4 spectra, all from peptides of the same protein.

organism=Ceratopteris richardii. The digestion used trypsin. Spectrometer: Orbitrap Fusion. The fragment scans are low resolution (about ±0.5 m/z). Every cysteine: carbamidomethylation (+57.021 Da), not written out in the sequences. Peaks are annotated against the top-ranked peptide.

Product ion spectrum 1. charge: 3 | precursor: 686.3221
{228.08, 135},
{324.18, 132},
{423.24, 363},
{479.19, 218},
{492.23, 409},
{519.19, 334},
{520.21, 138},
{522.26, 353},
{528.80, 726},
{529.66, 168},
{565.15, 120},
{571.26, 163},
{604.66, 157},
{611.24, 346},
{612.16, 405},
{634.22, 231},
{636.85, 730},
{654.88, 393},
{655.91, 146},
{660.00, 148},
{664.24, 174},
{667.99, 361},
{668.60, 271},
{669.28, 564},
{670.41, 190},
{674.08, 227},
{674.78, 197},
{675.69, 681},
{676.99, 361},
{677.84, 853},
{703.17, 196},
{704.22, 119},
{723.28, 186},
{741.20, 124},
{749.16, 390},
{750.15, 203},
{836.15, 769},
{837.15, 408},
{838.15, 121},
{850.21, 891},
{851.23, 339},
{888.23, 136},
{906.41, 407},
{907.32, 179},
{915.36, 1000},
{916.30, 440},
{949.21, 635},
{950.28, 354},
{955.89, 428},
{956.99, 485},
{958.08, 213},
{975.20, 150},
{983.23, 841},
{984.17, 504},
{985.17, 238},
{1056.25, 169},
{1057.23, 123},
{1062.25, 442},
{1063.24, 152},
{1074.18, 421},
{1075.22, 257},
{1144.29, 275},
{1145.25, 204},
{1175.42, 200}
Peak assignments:
519.19 y4+
634.22 y5+
749.16 y6+
836.15 y7+
983.23 y8+
492.23 y8++
723.28 y12++
915.36 y16++
228.08 b2+
612.16 b6+
741.20 b7+
888.23 b8+
975.20 b9+
611.24 b11++
654.88 b12++
955.89 b17++
479.19 b9-H2O++
528.80 b10-H2O++
703.17 b13-H2O++
520.21 y4+ isotope
750.15 y6+ isotope
837.15 y7+ isotope
984.17 y8+ isotope
Peptide call: INPEGTEFSVFSDDPQFK [0.99]

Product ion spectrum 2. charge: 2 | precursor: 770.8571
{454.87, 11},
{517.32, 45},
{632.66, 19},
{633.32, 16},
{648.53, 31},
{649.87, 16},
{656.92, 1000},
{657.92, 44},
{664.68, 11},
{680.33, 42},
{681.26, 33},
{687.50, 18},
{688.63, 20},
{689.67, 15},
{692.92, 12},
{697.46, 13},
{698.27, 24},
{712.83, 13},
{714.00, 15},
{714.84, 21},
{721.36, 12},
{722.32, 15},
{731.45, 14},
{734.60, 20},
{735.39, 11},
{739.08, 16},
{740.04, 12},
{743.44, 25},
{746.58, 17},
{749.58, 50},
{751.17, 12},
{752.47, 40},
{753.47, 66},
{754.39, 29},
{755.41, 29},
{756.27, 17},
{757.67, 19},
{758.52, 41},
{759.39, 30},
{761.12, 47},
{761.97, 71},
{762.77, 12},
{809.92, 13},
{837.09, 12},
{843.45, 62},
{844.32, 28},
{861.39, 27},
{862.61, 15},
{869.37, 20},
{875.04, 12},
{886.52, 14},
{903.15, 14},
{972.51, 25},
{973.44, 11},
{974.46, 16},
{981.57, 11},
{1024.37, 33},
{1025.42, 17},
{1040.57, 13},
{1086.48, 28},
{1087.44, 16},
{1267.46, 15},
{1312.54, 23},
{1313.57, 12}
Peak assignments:
517.32 y4+
972.51 y7+
1086.48 y8+
1312.54 y10+
656.92 y10++
698.27 b6+
861.39 b7+
1024.37 b8+
761.97 parent-H2O++
973.44 y7+ isotope
1025.42 b8+ isotope
1087.44 y8+ isotope
1313.57 y10+ isotope
Peptide call: LDPENEYYGWVR [0.99]

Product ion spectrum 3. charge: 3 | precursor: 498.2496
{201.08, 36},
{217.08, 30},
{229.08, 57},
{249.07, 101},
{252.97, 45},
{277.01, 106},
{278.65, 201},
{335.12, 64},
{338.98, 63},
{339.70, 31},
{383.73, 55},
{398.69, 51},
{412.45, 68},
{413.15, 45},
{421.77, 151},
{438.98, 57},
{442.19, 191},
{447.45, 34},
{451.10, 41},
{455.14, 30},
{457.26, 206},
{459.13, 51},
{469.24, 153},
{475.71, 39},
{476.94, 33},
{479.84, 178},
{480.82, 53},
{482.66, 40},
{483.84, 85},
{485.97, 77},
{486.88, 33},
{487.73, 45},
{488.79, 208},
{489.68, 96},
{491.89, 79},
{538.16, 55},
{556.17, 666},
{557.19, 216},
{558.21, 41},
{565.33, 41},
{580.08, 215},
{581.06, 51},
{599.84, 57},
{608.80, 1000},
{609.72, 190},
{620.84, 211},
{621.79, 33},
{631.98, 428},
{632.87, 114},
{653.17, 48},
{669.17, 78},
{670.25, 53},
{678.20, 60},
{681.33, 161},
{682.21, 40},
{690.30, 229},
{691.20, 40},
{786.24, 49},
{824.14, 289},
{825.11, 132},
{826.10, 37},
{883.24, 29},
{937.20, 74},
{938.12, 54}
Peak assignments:
459.13 y3+
556.17 y4+
278.65 y4++
457.26 y7++
620.84 y10++
678.20 y11++
252.97 b2+
451.10 b4+
580.08 b5+
338.98 b6++
824.14 b7+
937.20 b8+
469.24 b8++
442.19 y3-NH3+
538.16 y4-H2O+
557.19 y4+ isotope
581.06 b5+ isotope
825.11 b7+ isotope
938.12 b8+ isotope
Peptide call: HDPTEPFLPFHR [0.99]

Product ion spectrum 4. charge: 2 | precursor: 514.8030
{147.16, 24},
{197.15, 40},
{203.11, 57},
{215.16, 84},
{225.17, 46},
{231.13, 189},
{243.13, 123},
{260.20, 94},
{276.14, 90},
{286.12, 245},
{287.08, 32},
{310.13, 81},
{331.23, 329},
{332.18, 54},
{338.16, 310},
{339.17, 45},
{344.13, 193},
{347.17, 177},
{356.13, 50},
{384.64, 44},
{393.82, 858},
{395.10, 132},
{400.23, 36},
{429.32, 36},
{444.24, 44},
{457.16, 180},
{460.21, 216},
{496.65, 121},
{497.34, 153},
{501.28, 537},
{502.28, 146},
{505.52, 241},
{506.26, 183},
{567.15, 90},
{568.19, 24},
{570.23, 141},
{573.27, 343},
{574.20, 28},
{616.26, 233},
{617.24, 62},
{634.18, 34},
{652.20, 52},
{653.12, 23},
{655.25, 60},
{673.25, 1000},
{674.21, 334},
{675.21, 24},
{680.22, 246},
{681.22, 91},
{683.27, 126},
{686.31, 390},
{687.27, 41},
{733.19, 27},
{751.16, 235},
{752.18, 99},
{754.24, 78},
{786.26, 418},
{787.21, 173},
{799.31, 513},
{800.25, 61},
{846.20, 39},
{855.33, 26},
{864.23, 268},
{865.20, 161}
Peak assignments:
147.16 y1+
260.20 y2+
331.23 y3+
444.24 y4+
501.28 y5+
616.26 y6+
673.25 y7+
786.26 y8+
393.82 y8++
243.13 b2+
356.13 b3+
655.25 y7-H2O+
225.17 b2-H2O+
338.16 b3-H2O+
395.10 b4-H2O+
567.15 b6-H2O+
680.22 b7-H2O+
751.16 b8-H2O+
215.16 a2+
505.52 parent-H2O++
502.28 y5+ isotope
568.19 b6-H2O+ isotope
617.24 y6+ isotope
674.21 y7+ isotope
681.22 b7-H2O+ isotope
752.18 b8-H2O+ isotope
787.21 y8+ isotope
Peptide call: ELLGDGIALK [0.99]

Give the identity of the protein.
SMP-30/Gluconolactonase/LRE-like region domain-containing protein (KP509_22G062100, A0A8T2S8X6).

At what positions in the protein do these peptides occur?
HDPTEPFLPFHR (39-50), INPEGTEFSVFSDDPQFK (181-198), LDPENEYYGWVR (199-210), ELLGDGIALK (251-260).

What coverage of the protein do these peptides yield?
15% of the sequence (52 out of 340 residues).